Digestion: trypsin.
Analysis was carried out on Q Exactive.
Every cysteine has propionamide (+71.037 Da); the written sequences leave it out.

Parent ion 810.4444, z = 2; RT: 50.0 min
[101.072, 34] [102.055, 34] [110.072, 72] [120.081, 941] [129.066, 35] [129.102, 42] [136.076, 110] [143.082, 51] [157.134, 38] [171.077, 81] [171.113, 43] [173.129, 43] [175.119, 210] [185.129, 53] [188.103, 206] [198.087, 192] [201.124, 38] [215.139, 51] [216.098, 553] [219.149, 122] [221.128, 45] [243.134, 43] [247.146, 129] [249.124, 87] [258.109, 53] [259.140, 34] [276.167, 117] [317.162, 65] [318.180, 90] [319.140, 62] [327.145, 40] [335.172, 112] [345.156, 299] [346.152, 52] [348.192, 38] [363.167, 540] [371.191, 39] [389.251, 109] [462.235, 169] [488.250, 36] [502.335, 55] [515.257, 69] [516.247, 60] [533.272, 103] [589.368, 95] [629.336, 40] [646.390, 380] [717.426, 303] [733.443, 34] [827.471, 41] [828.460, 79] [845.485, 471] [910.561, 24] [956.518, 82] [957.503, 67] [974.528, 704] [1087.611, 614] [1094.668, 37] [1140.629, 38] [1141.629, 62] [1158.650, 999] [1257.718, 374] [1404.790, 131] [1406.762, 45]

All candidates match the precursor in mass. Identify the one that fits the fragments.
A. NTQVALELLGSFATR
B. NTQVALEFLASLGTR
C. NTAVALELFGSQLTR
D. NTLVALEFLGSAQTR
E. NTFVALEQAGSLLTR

Option E: NTFVALEQAGSLLTR. b and y ions matched to peaks: 4 for A, 5 for B, 5 for C, 4 for D and 17 for E.

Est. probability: 99%
Labelled peaks:
imm. Q	101.072
imm. E	102.055
imm. F	120.081
int. AG	129.066
int. AL-28	157.134
int. VA	171.113
int. SL-28	173.129
y1	175.119
int. AL	185.129
a2	188.103
b2-18	198.087
int. SL	201.124
int. LT	215.139
b2	216.098
int. FV-28	219.149
int. TF-28	221.128
int. LE	243.134
int. FV	247.146
int. TF	249.124
int. EQ	258.109
y2-17	259.140
y2	276.167
int. FVA	318.180
a3	335.172
b3-18	345.156
int. TFV	348.192
b3	363.167
int. LEQ	371.191
y3	389.251
b4	462.235
y4	502.335
b5-18	515.257
b5-17	516.247
b5	533.272
y5	589.368
b6-17	629.336
y6	646.390
y7	717.426
y8-18	827.471
y8-17	828.460
y8	845.485
y9-18	956.518
y9-17	957.503
y9	974.528
y10	1087.611
y11-18	1140.629
y11-17	1141.629
y11	1158.650
y12	1257.718
y13	1404.790